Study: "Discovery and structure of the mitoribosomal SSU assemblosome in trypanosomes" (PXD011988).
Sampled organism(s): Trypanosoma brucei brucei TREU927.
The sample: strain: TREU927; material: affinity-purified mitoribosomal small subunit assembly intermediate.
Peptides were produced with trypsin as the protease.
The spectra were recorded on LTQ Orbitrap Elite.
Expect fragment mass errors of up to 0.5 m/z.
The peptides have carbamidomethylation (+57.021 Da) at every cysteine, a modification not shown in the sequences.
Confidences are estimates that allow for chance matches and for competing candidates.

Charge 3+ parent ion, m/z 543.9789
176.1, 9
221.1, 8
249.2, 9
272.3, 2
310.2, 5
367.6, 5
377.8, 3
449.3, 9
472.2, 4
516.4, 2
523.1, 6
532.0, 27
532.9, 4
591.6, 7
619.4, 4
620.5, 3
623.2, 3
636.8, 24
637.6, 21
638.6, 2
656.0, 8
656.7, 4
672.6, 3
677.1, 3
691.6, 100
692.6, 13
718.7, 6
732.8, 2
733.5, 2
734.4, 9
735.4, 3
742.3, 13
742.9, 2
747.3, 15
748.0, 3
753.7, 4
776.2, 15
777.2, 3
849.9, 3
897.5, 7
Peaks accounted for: 221.1 a2, 249.2 b2, 449.3 b4, 591.6 y12++, 656.0 y13++, 691.6 y14++, 742.3 y15++, 753.7 y7
Matches:
  FTAEGATAKPPLSLVK (0.90)
Modified residues: none | Error: +0.7 ppm | Share of listed intensity explained: 42% | Species: Trypanosoma brucei | Neutral mass: 1628.915 Da | Stretches of unproven order: G5-K9, P10-K16